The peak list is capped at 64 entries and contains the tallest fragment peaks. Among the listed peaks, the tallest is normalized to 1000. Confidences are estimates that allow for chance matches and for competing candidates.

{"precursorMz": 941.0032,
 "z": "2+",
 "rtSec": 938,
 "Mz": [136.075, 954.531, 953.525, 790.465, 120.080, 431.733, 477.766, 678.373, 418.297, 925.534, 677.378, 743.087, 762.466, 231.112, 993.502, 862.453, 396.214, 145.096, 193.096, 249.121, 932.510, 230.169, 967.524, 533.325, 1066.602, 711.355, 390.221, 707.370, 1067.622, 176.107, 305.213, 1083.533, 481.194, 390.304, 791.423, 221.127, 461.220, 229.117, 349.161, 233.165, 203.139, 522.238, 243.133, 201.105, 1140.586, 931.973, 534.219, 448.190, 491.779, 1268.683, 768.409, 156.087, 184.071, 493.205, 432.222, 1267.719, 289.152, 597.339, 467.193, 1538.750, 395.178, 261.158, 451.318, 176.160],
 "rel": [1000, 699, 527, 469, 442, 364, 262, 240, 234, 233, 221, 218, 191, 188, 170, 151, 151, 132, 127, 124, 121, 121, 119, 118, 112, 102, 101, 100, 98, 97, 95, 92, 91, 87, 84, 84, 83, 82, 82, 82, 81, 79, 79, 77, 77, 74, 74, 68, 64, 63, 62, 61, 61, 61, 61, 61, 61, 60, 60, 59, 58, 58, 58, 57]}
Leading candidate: [+304.2071]-IDSGLYLGSGYFTAI - 99%
Modified residues: a TMTpro tag on the N-terminus
Molecular formula: C82[13C]7H134N16[15N]2O26
Monoisotopic mass: 1879.9892 Da
Intensity explained: 39%
Protein: Lactotransferrin (LTF, P02788)
Protein positions: 333-347
Protein's organism: Homo sapiens
Termini: one end was not made by the enzyme
Order taken from the database: S3-G4, G8-T13, A14-I15
Fragment annotation: F immonium = 120.080, Y immonium = 136.075, y2 = 203.139, whole tag = 305.213, a1 = 390.304, b1 = 418.297, b2 = 533.325, b4 = 677.378, a5 = 762.466, b5 = 790.465, a6 = 925.534, b6 = 953.525, b7 = 1066.602

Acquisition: Sample from Homo sapiens. Recorded for this sample: run type: fraction series; material: spinal cord tissue; extract: high-pH reversed-phase peptide fraction; fraction: 05. Protein digestion was performed with trypsin. For these measurements the instrument was Orbitrap Astral and fragmentation was done by HCD.